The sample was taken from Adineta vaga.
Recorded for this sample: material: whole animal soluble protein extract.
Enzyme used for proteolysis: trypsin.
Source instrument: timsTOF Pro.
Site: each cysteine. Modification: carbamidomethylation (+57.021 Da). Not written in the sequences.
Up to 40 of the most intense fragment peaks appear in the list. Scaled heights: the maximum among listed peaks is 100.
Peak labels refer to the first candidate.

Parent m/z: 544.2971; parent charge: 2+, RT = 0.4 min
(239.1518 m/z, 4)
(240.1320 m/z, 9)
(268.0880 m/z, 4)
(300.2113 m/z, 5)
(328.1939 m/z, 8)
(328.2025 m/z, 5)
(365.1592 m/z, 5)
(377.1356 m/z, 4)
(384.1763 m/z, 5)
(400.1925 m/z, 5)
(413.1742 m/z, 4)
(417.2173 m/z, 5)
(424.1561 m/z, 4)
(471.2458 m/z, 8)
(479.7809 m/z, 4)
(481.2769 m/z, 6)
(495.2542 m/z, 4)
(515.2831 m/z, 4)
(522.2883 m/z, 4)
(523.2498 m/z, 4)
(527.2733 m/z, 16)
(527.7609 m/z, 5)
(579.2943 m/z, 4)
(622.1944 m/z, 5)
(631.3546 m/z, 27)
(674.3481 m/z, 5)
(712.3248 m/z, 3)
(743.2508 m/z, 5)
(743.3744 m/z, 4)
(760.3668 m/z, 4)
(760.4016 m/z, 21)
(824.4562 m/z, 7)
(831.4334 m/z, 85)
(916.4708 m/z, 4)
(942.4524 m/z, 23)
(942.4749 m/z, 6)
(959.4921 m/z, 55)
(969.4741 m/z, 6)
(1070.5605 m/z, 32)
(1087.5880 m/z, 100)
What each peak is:
239.1518  b2-H2O
240.1320  b2-NH3
328.1939  b3
400.1925  y3-NH3
417.2173  y3
471.2458  y8-H2O^2+
631.3546  y5
743.3744  y6-NH3
760.4016  y6
831.4334  y7
942.4749  y8-NH3
959.4921  y8
1087.5880  parent
Top candidate: KQAETINQR
Reliability: 0.99
Next best: none in contention
Mass error: +1.4 ppm
Matched intensity: 65%
Cleavages seen: 5 of 8
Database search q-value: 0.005
Measured neutral mass: 1086.580 Da
Stretches of unproven order: T5-I6, N7-R9